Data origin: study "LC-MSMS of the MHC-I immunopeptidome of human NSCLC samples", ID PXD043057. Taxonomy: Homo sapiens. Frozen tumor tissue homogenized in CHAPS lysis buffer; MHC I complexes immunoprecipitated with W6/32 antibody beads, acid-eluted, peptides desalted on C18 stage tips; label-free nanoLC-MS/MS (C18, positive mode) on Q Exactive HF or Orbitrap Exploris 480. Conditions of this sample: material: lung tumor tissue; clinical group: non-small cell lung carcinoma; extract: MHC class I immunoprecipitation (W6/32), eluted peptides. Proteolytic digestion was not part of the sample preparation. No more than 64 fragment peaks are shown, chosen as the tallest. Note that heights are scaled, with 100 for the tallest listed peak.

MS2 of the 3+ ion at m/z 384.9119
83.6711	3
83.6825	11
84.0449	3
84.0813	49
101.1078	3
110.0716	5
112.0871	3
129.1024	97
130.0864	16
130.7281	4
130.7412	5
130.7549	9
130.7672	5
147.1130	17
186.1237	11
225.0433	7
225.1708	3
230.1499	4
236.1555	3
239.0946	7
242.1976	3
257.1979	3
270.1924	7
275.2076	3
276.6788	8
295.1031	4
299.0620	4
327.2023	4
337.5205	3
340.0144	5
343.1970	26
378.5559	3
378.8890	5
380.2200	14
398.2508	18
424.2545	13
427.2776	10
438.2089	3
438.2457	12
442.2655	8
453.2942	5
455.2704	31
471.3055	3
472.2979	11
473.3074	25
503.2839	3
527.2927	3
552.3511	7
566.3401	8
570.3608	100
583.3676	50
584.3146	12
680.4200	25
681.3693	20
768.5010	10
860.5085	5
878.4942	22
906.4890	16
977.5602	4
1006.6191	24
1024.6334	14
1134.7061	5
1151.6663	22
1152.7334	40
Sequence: RLQGKPPTKK
Assignment confidence: 0.99
PTMs: none
Molecular formula: C51H93N17O13
Calculated mass: 1151.7139 Da
Error: -0.0 ppm
Intensity explained: 63%
Bond coverage: 7 of 9
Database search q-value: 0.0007
Observed mass: 1151.714 Da
Order taken from the database: R1-L2, P7-T8
Labelled peaks:
83.6711	3 unassigned
83.6825	11 unassigned
84.0449	3 imm. Q-NH3
84.0813	49 imm. K-NH3
101.1078	3 imm. K
110.0716	5 unassigned
112.0871	3 imm. R-NH3
129.1024	97 y1-H2O+
130.0864	16 y1-NH3+
130.7281	4 unassigned
130.7412	5 unassigned
130.7549	9 unassigned
130.7672	5 unassigned
147.1130	17 y1+
186.1237	11 int(GK)
225.0433	7 unassigned
225.1708	3 unassigned
230.1499	4 int(TK)
236.1555	3 unassigned
239.0946	7 unassigned
242.1976	3 a2+
257.1979	3 y2-H2O+
270.1924	7 b2+
275.2076	3 y2+
276.6788	8 y5-H2O++
295.1031	4 unassigned
299.0620	4 unassigned
327.2023	4 int(PTK)
337.5205	3 unassigned
340.0144	5 unassigned
343.1970	26 unassigned
378.5559	3 unassigned
378.8890	5 unassigned
380.2200	14 unassigned
398.2508	18 b3+
424.2545	13 int(KPPT)
427.2776	10 a4+
438.2089	3 unassigned
438.2457	12 b4-NH3+
442.2655	8 unassigned
453.2942	5 unassigned
455.2704	31 b4+
471.3055	3 unassigned
472.2979	11 unassigned
473.3074	25 y4+
503.2839	3 unassigned
527.2927	3 unassigned
552.3511	7 y5-H2O+
566.3401	8 b5-NH3+
570.3608	100 y5+
583.3676	50 b5+
584.3146	12 unassigned
680.4200	25 b6+
681.3693	20 unassigned
768.5010	10 unassigned
860.5085	5 b8-H2O+
878.4942	22 unassigned
906.4890	16 unassigned
977.5602	4 unassigned
1006.6191	24 b9+
1024.6334	14 unassigned
1134.7061	5 unassigned
1151.6663	22 unassigned
1152.7334	40 unassigned
Likely also present: RVKSPGSGHVK (3+), giving 471.31 = b4+ | 527.29 = y5+ | 584.31 = y6+ | 681.37 = y7+ | 906.49 = b9+